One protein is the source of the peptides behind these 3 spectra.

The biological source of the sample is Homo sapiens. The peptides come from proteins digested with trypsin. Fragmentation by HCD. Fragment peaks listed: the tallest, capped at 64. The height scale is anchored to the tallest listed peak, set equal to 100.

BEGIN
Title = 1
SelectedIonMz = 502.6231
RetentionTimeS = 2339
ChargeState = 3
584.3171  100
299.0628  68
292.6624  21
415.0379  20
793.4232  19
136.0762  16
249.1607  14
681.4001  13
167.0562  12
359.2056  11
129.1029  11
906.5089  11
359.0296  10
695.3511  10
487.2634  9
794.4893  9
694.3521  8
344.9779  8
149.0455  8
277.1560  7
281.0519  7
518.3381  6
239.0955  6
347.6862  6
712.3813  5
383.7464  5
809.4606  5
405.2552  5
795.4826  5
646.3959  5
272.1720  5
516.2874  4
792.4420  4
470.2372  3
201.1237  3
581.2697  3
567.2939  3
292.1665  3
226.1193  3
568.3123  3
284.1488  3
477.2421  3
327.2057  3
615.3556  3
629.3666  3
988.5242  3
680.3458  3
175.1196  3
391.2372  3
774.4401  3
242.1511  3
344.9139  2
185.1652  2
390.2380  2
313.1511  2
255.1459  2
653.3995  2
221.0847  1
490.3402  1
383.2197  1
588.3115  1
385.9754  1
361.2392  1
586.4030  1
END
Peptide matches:
1. LYKIYIQPQSPR | 0.99
Fragment annotation:
mz,ion
584.3171,y5
292.6624,y5 2+
136.0762,imm Y
249.1607,a2
681.4001,b5
359.2056,y3
695.3511,y6-NH3
487.2634,y4
794.4893,b6
277.1560,b2
518.3381,b4
347.6862,y6-H2O 2+
712.3813,y6
405.2552,b3
272.1720,y2
470.2372,y4-NH3
567.2939,y5-NH3
292.1665,internal YK
226.1193,internal QP
568.3123,internal YKIY
284.1488,y5-NH3 2+
615.3556,y10 2+
988.5242,y8
175.1196,y1
242.1511,internal IQ
390.2380,internal IYI
313.1511,internal PQS
255.1459,y2-NH3
490.3402,a4

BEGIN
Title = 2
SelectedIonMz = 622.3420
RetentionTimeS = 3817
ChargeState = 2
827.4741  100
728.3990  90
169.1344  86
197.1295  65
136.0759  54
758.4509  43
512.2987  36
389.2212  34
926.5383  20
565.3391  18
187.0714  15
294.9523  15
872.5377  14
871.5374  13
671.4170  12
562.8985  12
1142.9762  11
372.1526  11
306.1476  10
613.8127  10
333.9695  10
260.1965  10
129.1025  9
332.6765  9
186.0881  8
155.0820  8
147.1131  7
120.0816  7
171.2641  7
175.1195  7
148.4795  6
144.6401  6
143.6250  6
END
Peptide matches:
1. YGPVVYAAYLK | 0.99
Fragment annotation:
mz,ion
827.4741,y7
728.3990,y6
169.1344,internal PV-CO
197.1295,internal PV
136.0759,imm Y
512.2987,y9 2+
926.5383,y8
565.3391,y5
306.1476,internal YAA
260.1965,y2
129.1025,y1-H2O
155.0820,internal GP
147.1131,y1

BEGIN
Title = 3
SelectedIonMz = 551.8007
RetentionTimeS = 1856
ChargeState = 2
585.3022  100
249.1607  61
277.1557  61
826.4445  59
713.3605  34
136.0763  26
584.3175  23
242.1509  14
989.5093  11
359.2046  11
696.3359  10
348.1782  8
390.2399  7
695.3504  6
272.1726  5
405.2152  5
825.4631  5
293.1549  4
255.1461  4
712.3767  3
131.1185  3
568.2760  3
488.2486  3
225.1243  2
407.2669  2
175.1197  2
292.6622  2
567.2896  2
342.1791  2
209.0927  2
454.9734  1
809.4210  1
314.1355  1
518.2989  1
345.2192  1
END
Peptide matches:
1. IYIQPQ[+0.9840]SPR | 0.99
Fragment annotation:
mz,ion
585.3022,y5
249.1607,a2
277.1557,b2
826.4445,y7
713.3605,y6
136.0763,imm Y
242.1509,internal IQ
989.5093,y8
359.2046,y3
696.3359,y6-NH3
348.1782,y6-H2O 2+
390.2399,b3
695.3504,y6-H2O
272.1726,y2
405.2152,y7-NH3 2+
293.1549,y5 2+
255.1461,y2-NH3
568.2760,y5-NH3
488.2486,y4
175.1197,y1
567.2896,y5-H2O
342.1791,y3-NH3
809.4210,y7-NH3
314.1355,internal PQ[+0.9840]S
518.2989,b4

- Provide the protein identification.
  Regulator of G-protein signaling 13 (RGS13, O14921).

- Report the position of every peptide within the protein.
  YGPVVYAAYLK (43-53), LYKIYIQPQSPR (86-97), IYIQPQSPR (89-97).

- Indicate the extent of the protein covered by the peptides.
  23 of 159 residues, which is 14%.